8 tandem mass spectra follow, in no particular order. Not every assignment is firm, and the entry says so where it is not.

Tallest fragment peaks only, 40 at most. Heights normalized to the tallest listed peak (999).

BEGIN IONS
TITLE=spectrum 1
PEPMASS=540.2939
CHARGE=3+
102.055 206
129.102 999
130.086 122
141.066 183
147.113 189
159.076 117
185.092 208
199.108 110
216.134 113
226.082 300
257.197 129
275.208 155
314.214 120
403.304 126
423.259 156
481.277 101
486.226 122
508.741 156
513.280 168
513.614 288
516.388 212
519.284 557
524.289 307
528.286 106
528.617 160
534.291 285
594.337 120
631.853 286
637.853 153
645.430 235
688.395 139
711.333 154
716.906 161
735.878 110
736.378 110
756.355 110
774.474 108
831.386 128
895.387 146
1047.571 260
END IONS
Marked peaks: 147.113 y1 +K | 275.208 y2 +K | 403.304 y3 +K | 631.853 y10++ | 688.395 y11++ +L | 486.226 b4 | 129.102 y1-H2O | 130.086 y1-NH3 | 257.197 y2-H2O | 226.082 b2-H2O | 711.333 b6-NH3 | 534.291 precursor-H2O+++ | 102.055 immonium E
Top hit: (ac)-NSLEEILLN(deam)M(ox)KKK
P(correct): 98%
Other candidates: none

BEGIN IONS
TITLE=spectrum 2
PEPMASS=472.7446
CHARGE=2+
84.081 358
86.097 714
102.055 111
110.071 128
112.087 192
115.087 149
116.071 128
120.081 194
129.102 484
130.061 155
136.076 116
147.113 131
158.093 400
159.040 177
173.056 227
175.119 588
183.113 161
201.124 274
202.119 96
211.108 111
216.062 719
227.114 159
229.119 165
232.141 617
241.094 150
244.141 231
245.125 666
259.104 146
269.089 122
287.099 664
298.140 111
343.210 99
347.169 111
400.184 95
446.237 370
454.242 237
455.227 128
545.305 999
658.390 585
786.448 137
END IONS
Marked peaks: 175.119 y1 +R | 232.141 y2 +G | 347.169 y3 +D | 446.237 y4 +V | 545.305 y5 +V | 658.390 y6 +I | 786.448 y8 +GA | 158.093 y1-NH3 | 86.097 immonium L/I | 112.087 immonium R-NH3
Top hit: (ac)-DGAIVVDGR picked at isotope +1
P(correct): 99%
Other candidates: none

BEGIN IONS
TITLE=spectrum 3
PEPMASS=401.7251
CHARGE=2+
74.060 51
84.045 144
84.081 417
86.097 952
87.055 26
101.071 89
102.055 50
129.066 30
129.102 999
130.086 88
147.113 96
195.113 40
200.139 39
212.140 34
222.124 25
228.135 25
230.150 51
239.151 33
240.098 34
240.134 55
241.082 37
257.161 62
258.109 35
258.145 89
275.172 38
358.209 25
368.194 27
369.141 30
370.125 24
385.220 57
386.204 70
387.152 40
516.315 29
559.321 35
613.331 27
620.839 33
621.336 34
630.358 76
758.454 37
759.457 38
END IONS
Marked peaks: -
Top hit: unassigned

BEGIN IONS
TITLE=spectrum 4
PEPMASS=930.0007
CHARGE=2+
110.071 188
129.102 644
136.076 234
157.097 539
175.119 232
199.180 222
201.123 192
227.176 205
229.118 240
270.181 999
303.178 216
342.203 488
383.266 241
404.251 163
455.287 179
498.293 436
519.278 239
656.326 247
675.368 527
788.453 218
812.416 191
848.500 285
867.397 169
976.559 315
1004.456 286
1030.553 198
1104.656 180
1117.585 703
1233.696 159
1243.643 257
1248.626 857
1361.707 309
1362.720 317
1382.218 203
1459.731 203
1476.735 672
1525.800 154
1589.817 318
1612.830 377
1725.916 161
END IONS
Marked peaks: 404.251 y3 +KEK | 519.278 y4 +D | 675.368 y6 +GV | 788.453 y7 +I | 1030.553 y9 +NQ | 1117.585 y10 +S | 1248.626 y11 +M | 1361.707 y12 +I | 1476.735 y13 +D | 1589.817 y14 +I | 129.102 y1-H2O | 270.181 int(IGV) | 342.203 int(IID) | 455.287 int(IIDI) | 1362.720 y12 M+1
Top hit: (ac)-LIIDIMSNQIGVDKEK picked at isotope +1
P(correct): 99%
Other candidates: none

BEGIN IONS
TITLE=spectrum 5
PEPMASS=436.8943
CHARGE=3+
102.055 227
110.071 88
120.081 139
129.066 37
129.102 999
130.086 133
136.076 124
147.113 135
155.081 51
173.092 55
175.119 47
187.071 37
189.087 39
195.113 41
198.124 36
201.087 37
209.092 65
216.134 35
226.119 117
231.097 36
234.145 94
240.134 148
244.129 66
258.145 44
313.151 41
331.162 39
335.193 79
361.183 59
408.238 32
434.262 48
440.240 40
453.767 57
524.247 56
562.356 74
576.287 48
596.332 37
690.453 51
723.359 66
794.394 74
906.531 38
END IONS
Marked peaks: 147.113 y1 +K | 234.145 y2 +S | 434.262 y4 +IS | 562.356 y5 +K | 690.453 y6 +K | 129.102 y1-H2O | 130.086 y1-NH3 | 216.134 y2-H2O | 120.081 immonium F | 136.076 immonium Y
Top hit: FIY(ph)NKKISSK picked at isotope +1
P(correct): 65%
Other candidates: FIY(ph)N(deam)KKISSK (prob. 25%)
The 1 Da shift has two readings: isotope or deamidation.

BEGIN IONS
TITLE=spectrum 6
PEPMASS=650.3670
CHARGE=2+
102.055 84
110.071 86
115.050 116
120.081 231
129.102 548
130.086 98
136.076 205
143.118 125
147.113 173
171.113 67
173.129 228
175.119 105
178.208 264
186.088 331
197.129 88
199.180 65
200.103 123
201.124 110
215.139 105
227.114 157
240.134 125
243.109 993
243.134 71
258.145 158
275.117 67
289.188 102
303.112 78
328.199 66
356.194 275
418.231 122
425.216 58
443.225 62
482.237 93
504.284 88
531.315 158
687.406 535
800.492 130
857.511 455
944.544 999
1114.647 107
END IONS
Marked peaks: 147.113 y1 +K | 289.188 y3 +AA | 418.231 y4 +E | 531.315 y5 +I | 687.406 y7 +GV | 800.492 y8 +I | 857.511 y9 +G | 944.544 y10 +S | 1114.647 y12 +GL | 129.102 y1-H2O | 130.086 y1-NH3 | 201.124 y2-NH3 | 240.134 int(GLS-H2O) | 258.145 int(GLS) | 102.055 immonium E
Top hit: (ac)-AAGLSGIGVIEAAK picked at isotope +1
P(correct): 90%
Other candidates: none

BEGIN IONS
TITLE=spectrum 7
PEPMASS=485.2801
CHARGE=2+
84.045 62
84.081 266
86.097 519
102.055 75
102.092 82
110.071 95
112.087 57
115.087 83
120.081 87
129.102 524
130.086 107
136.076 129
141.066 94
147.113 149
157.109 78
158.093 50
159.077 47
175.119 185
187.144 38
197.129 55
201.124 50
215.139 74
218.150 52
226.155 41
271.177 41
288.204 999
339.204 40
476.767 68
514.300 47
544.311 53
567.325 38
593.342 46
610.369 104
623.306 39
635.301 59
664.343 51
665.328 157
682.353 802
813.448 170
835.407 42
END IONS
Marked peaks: -
Top hit: unassigned

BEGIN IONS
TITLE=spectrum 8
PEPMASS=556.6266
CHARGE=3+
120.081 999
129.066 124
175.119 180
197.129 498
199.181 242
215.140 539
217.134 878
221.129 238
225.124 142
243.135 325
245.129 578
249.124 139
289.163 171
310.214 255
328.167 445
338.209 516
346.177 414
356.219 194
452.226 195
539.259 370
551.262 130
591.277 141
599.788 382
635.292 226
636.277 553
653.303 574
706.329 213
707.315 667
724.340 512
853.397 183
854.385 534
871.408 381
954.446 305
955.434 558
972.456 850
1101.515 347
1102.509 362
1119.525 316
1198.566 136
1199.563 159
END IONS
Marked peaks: 175.119 y1 +R | 289.163 y2 +N | 452.226 y3 +Y | 539.259 y4 +S | 653.303 y5 +N | 724.340 y6 +A | 871.408 y7 +F | 972.456 y8 +T | 1119.525 y9 +F | 225.124 b2 +(pyro)-EI | 338.209 b3 +I | 635.292 y5-H2O | 636.277 y5-NH3 | 706.329 y6-H2O | 707.315 y6-NH3 | 853.397 y7-H2O | 854.385 y7-NH3 | 954.446 y8-H2O | 955.434 y8-NH3 | 1101.515 y9-H2O | 1102.509 y9-NH3 | 551.262 y9-H2O++ | 1198.566 y10-H2O | 599.788 y10-H2O++ | 197.129 a2 | 310.214 a3 | 217.134 int(PF-CO) | 221.129 int(FT-CO) | 245.129 int(PF) | 249.124 int(FT) | 328.167 int(PFT-H2O) | 346.177 int(PFT) | 120.081 immonium F | 1199.563 y10-H2O M+1
Top hit: (pyro)-EIILPFTFANSYNR picked at isotope +1
P(correct): 99%
Other candidates: none

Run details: Sample species: Borreliella burgdorferi. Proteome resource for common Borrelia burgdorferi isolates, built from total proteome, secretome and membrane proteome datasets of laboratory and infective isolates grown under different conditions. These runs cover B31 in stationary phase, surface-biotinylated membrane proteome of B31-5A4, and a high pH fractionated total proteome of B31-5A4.